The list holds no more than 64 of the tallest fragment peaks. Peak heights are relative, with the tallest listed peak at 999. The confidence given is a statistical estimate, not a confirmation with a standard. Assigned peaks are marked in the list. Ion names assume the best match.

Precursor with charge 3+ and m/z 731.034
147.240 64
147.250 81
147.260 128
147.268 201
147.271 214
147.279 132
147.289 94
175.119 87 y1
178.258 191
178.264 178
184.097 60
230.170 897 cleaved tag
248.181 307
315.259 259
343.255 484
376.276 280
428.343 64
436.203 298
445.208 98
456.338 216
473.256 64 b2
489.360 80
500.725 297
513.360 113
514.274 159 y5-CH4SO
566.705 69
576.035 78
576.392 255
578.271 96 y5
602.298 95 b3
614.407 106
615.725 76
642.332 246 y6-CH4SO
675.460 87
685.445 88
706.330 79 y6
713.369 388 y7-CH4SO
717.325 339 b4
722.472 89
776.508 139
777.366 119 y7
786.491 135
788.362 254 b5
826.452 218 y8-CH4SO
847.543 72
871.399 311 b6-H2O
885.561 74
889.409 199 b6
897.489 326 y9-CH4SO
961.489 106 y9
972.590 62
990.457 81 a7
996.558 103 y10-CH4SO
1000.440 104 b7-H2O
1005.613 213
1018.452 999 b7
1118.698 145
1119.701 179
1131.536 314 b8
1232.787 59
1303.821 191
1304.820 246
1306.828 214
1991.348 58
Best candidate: (tmt)-NEEDATELVALAQAM(ox)NAR (0.99)
Modifications: a TMT 6/10/11-plex tag on the N-terminus and oxidation on M15
Calculated mass: 2190.0790 Da
Backbone bonds with an ion: 12 of 17
Protein match: Ubiquitin-like modifier-activating enzyme 1 (Uba1, G3IBG3)
Residues: 351-368
Measured neutral mass: 2190.080 Da
Order not shown by the fragments: N1-E2, A10-L11, A14-A17
Probably mixed in: (tmt)-LIGTATVSLK(tmt) [z=2] - y1 376.276, b2 456.338, y2 489.360, b3 513.360, y3 576.392, b4 614.407, y4 675.460, b5 685.445, y5 776.508, b6 786.491, y6 847.543, b7 885.561, b8 972.590, y8 1005.613, y9 1118.698

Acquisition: Sample organism: Cricetulus griseus. Experimental condition: tmt channels: CHO-K1-IgG cells, CHL-YN-IgG cells, lung tissue (triplicates); fraction: 23. Enzyme used for proteolysis: trypsin. Note that the data were acquired on Orbitrap Fusion Lumos with HCD fragmentation.